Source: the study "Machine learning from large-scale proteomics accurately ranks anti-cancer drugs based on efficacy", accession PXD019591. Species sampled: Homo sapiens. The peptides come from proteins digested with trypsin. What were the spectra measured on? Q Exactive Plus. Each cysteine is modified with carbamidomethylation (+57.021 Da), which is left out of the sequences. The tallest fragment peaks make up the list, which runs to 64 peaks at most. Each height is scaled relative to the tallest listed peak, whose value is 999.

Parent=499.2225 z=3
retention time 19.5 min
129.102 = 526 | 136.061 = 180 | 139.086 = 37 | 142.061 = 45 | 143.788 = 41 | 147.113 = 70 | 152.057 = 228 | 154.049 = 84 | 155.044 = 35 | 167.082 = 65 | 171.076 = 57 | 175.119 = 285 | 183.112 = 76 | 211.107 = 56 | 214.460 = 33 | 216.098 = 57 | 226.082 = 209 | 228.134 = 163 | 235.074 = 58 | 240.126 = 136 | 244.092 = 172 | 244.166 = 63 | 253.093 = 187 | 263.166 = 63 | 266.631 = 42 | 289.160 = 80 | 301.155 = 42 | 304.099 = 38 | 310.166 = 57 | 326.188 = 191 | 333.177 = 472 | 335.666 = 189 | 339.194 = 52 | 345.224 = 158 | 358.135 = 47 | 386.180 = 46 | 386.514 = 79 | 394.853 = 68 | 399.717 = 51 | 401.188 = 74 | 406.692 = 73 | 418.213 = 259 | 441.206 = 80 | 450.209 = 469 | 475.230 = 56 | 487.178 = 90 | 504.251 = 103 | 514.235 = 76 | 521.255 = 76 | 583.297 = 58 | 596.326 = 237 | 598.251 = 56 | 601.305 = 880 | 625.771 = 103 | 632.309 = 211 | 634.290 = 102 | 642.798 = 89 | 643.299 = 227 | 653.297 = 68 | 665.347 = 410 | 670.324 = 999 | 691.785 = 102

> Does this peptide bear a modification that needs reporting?
Yes. Mods: phosphorylation on S7.

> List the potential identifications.
INENEKS[+79.9663]PSQNR
Match probability: 0.99

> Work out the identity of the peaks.
y1 = 175.119 | b2-17 = 211.107 | b2 = 228.134 | y2 = 289.160 | y5^2 = 301.155 | y6-98^2 = 335.666 | int. NEN = 358.135 | y7-98^2 = 399.717 | int. NENE = 487.178 | y4 = 504.251 | y9-98^2 = 521.255 | y5-18 = 583.297 | y5 = 601.305 | y11-98^2 = 642.798 | y6-98 = 670.324 | y11^2 = 691.785

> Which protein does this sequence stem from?
Fizzy-related protein homolog (FZR1, Q9UM11), residues 64 to 75.

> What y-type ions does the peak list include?
y1, y2, y4, y5 and y11.

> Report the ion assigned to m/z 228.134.
Assignment for m/z 228.134: b2, i.e. the first 2 residues (IN), charge 1+.

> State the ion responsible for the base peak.
The ion observed at m/z 670.324 is y6-98. It represents the last 6 residues (SPSQNR), charge 1+ after loss of phosphoric acid.